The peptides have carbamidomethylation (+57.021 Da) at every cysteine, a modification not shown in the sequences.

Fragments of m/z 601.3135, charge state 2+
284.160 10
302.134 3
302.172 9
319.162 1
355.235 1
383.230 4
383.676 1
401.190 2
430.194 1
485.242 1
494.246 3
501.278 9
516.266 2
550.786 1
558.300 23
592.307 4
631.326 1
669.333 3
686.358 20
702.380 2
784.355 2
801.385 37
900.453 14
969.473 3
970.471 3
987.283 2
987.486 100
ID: TISVDQGPTQR
Posterior probability: 99%
Other contenders: nothing close
Modified residues: none
Source protein: Large ribosomal subunit protein uL22 (rplV, Q1D770)
Protein positions: 75-85
Peak identities: b3-H2O (284.160), internal SVD (302.134), b3 (302.172), b4-H2O (383.230), internal SVDQ (430.194), y9-H2O²⁺ (485.242), y9²⁺ (494.246), y4 (501.278), b5 (516.266), y10²⁺ (550.786), y5 (558.300), parent-H2O²⁺ (592.307), y6-NH3 (669.333), y6 (686.358), y7-NH3 (784.355), y7 (801.385), y8 (900.453), y9-H2O (969.473), y9-H2O+i (970.471), y9 (987.486)

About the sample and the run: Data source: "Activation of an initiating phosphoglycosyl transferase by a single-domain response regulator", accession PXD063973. Source organism: Myxococcus xanthus DK 1622. Sample conditions: strain: DK1622 background; material: cells. For digestion, trypsin was used. The instrument in this experiment was Orbitrap Exploris 480; ions were fragmented by HCD.